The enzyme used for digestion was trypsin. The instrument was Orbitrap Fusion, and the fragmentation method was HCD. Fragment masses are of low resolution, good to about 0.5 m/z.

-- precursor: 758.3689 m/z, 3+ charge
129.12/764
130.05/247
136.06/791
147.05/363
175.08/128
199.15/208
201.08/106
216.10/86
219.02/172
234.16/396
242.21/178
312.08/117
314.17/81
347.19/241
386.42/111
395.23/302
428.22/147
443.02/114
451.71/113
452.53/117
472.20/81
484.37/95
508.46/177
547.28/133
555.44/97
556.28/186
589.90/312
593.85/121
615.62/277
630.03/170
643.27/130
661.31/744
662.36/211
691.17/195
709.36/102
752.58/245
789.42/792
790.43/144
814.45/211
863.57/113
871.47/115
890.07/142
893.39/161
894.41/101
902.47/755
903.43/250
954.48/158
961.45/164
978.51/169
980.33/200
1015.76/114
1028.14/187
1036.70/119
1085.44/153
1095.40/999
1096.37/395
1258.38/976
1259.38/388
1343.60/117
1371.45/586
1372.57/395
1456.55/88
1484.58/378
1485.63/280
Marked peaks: 147.05 y1, 234.16 y2, 347.19 y3, 547.28 y5, 661.31 y6, 789.42 y7, 395.23 y7 2+, 902.47 y8, 451.71 y8 2+, 508.46 y9 2+, 589.90 y10 2+, 555.44 y14 3+, 890.07 y15 2+, 954.48 y16 2+, 691.17 y17 3+, 980.33 b8, 1095.40 b9, 1258.38 b10, 630.03 b10 2+, 1371.45 b11, 1484.58 b12, 129.12 y1-H2O, 216.10 y2-H2O, 175.08 a2, 643.27 y6-H2O or b16 3+, 752.58 parent-H2O 3+, 136.06 imm Y, 662.36 y6 isotope, 790.43 y7 isotope, 903.43 y8 isotope, 1096.37 b9 isotope, 1259.38 b10 isotope, 1372.57 b11 isotope, 1485.63 b12 isotope
Proposed peptide: SDYEDRVDDYIIKNAEISK [very high, 99%]
Mods: none
Monoisotopic mass: 2272.0859 Da
Precursor mass error: -0.5 ppm
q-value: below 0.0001
Precursor neutral mass: 2272.085 Da